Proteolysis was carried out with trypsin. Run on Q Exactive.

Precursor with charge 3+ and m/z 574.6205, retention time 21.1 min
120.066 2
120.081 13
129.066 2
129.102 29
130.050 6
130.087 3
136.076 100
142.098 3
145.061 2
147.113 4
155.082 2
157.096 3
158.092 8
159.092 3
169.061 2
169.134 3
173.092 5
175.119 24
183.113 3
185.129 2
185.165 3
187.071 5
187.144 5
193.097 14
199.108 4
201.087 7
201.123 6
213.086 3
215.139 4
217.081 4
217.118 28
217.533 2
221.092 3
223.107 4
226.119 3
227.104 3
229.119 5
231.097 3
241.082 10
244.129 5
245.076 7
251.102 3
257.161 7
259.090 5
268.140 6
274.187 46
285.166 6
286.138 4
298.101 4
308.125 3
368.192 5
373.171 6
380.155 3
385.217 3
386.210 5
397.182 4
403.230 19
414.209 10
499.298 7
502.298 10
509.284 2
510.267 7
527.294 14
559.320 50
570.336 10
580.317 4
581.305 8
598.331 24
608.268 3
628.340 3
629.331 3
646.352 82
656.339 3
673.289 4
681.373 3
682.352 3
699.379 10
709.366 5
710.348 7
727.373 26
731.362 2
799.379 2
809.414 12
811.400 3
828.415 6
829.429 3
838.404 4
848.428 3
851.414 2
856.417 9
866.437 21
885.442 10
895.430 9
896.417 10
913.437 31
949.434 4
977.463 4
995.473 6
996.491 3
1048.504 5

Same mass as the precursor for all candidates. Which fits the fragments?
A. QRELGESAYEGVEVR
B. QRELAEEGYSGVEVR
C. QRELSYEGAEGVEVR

The answer is B. The counts of b and y ions that match are 9 for A, 16 for B and 8 for C.

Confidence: 99%
Peak labels: 129.10 is GV-CO internal | 136.08 is immonium Y | 145.06 is SG internal | 157.10 is GV internal | 158.09 is y1-NH3 | 169.06 is EG-H2O internal | 173.09 is AE-CO internal | 175.12 is y1 | 185.13 is LA internal | 187.07 is EG internal | 193.10 is GY-CO internal | 201.09 is AE internal | 201.12 is VE-CO internal | 221.09 is GY internal | 223.11 is YS-CO internal | 226.12 is SGV-H2O internal | 229.12 is VE internal | 231.10 is EE-CO internal | 241.08 is EE-H2O internal | 244.13 is SGV internal | 251.10 is YS internal | 257.16 is y2-NH3 | 259.09 is EE internal | 268.14 is b2-NH3 | 274.19 is y2 | 285.17 is b2 | 286.14 is GVE internal | 308.13 is GYS internal | 373.17 is SGVE internal | 385.22 is y3-H2O | 397.18 is b3-NH3 | 403.23 is y3 | 414.21 is b3 | 499.30 is a4 | 502.30 is y4 | 509.28 is b4-H2O | 510.27 is b4-NH3 | 527.29 is b4 | 559.32 is y5 | 570.34 is a5 | 580.32 is b5-H2O | 581.31 is b5-NH3 | 598.33 is b5 | 628.34 is y6-H2O | 629.33 is y6-NH3 | 646.35 is y6 | 699.38 is a6 | 709.37 is b6-H2O | 710.35 is b6-NH3 | 727.37 is b6 | 809.41 is y7 | 828.42 is a7 | 838.40 is b7-H2O | 848.43 is y8-H2O | 856.42 is b7 | 866.44 is y8 | 885.44 is a8 | 895.43 is b8-H2O | 896.42 is b8-NH3 | 913.44 is b8 | 977.46 is y9-H2O | 995.47 is y9